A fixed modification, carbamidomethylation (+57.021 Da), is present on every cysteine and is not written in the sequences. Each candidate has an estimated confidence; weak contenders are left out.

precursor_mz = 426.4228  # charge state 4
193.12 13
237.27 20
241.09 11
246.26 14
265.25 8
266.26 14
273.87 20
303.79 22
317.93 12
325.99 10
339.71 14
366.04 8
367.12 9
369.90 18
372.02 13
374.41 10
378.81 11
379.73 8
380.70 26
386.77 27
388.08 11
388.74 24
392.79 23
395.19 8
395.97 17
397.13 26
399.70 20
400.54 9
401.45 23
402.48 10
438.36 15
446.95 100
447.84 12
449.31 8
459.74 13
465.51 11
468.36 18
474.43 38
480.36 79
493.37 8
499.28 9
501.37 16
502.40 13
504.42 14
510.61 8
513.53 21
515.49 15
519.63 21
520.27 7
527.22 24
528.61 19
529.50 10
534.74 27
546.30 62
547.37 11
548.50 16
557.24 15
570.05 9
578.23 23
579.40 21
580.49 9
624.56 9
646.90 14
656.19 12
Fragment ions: 446.95 = b7(2+) or y11(3+), 480.36 = y12(3+), 546.30 = y5, 547.37 = y5 M+1, 366.04 = b3, 449.31 = y4, 265.25 = b2
ID: TYTCNVDHKPSNTK, carrying a calcium ion in place of two protons (+37.947 Da) at an undetermined site, 90%
Neutral mass: 1701.662 Da

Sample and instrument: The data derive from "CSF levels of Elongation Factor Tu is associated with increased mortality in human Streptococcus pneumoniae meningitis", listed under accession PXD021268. Organism: Homo sapiens. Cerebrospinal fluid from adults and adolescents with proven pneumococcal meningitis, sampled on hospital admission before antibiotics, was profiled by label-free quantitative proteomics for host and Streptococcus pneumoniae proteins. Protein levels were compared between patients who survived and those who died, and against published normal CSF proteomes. Experimental condition: material: cerebrospinal fluid; clinical group: pneumococcal meningitis; time: hospital admission, before antibiotics. Protease used: trypsin. Setup: LTQ Orbitrap, CID. MS2 resolution: low (0.5 m/z tolerance).